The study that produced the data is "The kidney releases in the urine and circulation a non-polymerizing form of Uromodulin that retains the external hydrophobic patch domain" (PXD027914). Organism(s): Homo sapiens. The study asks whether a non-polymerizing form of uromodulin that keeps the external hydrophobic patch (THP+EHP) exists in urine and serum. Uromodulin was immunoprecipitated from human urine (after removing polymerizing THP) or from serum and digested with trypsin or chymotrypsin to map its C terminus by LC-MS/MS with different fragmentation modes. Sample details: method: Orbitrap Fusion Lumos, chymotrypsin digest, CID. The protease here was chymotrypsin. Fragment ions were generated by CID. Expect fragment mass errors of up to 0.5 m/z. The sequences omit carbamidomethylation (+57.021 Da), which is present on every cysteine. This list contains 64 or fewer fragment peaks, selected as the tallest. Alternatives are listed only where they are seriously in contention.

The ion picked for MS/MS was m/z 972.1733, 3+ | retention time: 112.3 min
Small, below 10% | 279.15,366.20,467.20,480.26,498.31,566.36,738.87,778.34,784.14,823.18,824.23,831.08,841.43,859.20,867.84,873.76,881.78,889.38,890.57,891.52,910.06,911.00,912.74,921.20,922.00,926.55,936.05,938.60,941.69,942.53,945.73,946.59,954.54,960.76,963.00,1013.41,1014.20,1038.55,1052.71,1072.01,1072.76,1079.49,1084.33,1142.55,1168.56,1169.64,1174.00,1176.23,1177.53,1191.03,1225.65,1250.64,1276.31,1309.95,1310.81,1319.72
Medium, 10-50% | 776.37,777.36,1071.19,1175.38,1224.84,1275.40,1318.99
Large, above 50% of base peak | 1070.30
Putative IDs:
1) VSATVILHSGSDMVQAERSGIPIVTSPY (90%)
PTMs: none | Chemical formula: C127H208N34O42S | Source protein: Complement C3 (C3, P01024) | Protein's organism: Homo sapiens | Precursor neutral mass: 2913.498 Da
Assignments:
| m/z | ion |
|---|---|
| 366.20 | y3 |
| 566.36 | y5 |
| 776.37 | y7 |
| 777.36 | y7 M+1 |
| 941.69 | b18 2+ |
| 1070.30 | b21 2+ |
| 1175.38 | b23 2+ |
| 1224.84 | b24 2+ |
| 1275.40 | b25 2+ |
| 1309.95 | b26-H2O 2+ |
| 1318.99 | b26 2+ or y12 |